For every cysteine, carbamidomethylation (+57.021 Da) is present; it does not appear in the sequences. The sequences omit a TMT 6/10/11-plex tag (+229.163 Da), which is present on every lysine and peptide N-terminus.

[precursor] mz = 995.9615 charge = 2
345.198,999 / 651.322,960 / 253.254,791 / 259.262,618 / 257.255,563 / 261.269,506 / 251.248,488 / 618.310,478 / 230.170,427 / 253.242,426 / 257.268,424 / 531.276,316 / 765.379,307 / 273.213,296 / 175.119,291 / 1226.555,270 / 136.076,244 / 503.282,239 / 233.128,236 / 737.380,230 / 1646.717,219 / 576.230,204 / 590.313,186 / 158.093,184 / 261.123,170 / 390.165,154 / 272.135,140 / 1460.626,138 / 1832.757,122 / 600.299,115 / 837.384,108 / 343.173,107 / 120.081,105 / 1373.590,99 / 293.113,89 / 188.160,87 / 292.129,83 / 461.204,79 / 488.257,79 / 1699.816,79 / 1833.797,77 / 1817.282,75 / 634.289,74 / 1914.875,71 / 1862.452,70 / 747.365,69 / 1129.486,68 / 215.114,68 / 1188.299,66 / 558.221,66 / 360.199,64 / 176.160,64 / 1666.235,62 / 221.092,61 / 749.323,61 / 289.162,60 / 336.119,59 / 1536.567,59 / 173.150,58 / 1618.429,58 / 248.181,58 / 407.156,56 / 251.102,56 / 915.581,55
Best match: DWSFPYEADYGAAGGR
P(correct): 99%
Modified residues: only the fixed ones; Theoretical neutral mass: 1989.9060 Da; Mass error: +1.2 ppm; Explained intensity: 58%; Backbone bonds with an ion: 11 of 15; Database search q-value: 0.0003; Organism: Mytilus galloprovincialis; Precursor neutral mass: 1989.908 Da; Stretches of unproven order: Y6-E7, A8-D9, G11-A12
Labelled peaks:
| m/z | ion |
|---|---|
| 120.081 | imm(F) |
| 136.076 | imm(Y) |
| 158.093 | y1-NH3 |
| 175.119 | y1 |
| 215.114 | y2-NH3 |
| 221.092 | internal-YG |
| 230.170 | whole tag |
| 233.128 | internal-PY-CO |
| 261.123 | internal-PY |
| 272.135 | y3-NH3 |
| 289.162 | y3 |
| 292.129 | internal-YGA |
| 293.113 | internal-YE |
| 336.119 | internal-DYG |
| 343.173 | y4-NH3 |
| 345.198 | b1 |
| 360.199 | y4 |
| 390.165 | internal-PYE |
| 407.156 | internal-ADYG |
| 461.204 | internal-PYEA |
| 488.257 | y6 |
| 503.282 | a2 |
| 531.276 | b2 |
| 576.230 | internal-PYEAD |
| 590.313 | a3 |
| 600.299 | b3-H2O |
| 618.310 | b3 |
| 634.289 | y7-NH3 |
| 651.322 | y7 |
| 737.380 | a4 |
| 747.365 | b4-H2O |
| 749.323 | y8-NH3 |
| 765.379 | b4 |
| 837.384 | y9 |
| 1129.486 | y11 |
| 1226.555 | y12 |
| 1646.717 | y15 |

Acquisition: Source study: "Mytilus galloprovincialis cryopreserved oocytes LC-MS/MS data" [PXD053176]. This one is from Mytilus galloprovincialis. Cleavage enzyme: trypsin. Spectra from LTQ Orbitrap Elite.